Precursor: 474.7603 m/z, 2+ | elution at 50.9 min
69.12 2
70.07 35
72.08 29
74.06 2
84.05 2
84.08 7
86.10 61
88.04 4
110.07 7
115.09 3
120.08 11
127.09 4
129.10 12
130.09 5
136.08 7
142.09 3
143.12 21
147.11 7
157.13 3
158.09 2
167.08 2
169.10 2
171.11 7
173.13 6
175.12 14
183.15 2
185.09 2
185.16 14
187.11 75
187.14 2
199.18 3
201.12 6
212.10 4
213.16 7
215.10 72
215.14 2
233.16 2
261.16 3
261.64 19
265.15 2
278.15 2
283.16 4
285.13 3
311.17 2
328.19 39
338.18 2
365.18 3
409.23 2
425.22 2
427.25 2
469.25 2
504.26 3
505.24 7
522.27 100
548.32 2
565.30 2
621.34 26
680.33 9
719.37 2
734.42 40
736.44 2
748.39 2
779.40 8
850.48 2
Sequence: DVLVPSYR (prob. 0.99)
Mods: none | Molecular formula: C43H69N11O13 | Calculated mass: 947.5076 Da | Precursor error: -1.7 ppm | Cleavages seen: 6 of 7 | Residues the ladder does not order: D1-V2
Matched peaks:
70.07 → Imm-P
72.08 → Imm-V
86.10 → Imm-L/I
88.04 → a1
136.08 → Imm-Y
158.09 → y1-NH3
167.08 → int(PS-H2O)
175.12 → y1
185.09 → int(PS)
185.16 → int(VL-CO)
187.11 → a2
213.16 → int(VL)
215.10 → b2
261.64 → y4^2
311.17 → y5^2
328.19 → b3
338.18 → y2
425.22 → y3
427.25 → b4
504.26 → y4-H2O
505.24 → y4-NH3
522.27 → y4
621.34 → y5
734.42 → y6

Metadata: Sample origin: Methylocystis hydrogenophila. Conditions of this sample: strain: SC2; material: cells. Digest: trypsin. Source instrument: Q Exactive.